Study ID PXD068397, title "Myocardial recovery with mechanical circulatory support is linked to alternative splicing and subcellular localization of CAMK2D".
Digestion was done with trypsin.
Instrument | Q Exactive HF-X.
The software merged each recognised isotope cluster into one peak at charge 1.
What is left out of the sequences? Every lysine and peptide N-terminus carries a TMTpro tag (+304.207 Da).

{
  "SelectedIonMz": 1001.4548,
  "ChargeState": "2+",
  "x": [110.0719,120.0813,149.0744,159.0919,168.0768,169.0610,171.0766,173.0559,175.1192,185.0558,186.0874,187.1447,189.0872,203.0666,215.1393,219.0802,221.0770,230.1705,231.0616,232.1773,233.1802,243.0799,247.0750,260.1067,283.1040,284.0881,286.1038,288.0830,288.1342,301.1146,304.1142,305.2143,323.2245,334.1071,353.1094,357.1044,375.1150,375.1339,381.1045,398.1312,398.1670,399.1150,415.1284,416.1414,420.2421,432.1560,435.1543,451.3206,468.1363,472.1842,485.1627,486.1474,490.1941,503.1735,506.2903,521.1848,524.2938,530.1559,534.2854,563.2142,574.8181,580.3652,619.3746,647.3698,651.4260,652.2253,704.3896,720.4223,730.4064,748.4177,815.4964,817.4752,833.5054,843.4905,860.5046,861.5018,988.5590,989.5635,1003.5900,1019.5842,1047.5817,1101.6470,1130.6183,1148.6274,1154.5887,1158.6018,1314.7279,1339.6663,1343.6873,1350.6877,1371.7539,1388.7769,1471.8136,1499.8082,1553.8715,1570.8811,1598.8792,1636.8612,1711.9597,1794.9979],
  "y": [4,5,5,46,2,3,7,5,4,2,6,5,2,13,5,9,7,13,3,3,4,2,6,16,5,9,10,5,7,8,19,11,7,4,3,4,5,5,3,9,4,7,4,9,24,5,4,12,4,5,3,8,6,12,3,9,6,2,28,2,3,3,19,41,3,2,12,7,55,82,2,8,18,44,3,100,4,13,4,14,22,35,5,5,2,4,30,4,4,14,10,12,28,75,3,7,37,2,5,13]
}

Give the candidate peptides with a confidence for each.
DNLTLWTSDM[Oxidation]QGDGE
Estimated confidence: 99%

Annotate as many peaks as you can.
159.0919 [imm(W)], 171.0766 [TS-H2O internal], 173.0559 [GD internal], 185.0558 [SD-H2O internal], 186.0874 [QG internal], 187.1447 [LT-CO internal], 189.0872 [TS internal], 203.0666 [SD internal], 215.1393 [LT internal], 286.1038 [TSD-H2O internal], 288.1342 [WT internal], 301.1146 [QGD internal], 304.1142 [TSD internal], 305.2143 [intact tag], 420.2421 [b1], 490.1941 [WTSD internal], 506.2903 [a2], 534.2854 [b2], 619.3746 [a3], 647.3698 [b3], 652.2253 [y6], 720.4223 [a4], 730.4064 [b4-H2O], 748.4177 [b4], 833.5054 [a5], 843.4905 [b5-H2O], 861.5018 [b5], 1019.5842 [a6], 1047.5817 [b6], 1130.6183 [b7-H2O], 1148.6274 [b7], 1350.6877 [b9]

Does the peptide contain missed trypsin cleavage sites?
Missed cleavages: none.

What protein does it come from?
14-3-3 protein epsilon (YWHAE, P62258), residues 226 to 240.

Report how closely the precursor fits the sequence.
Error -0.4 ppm vs. calculated m/z 1001.4552.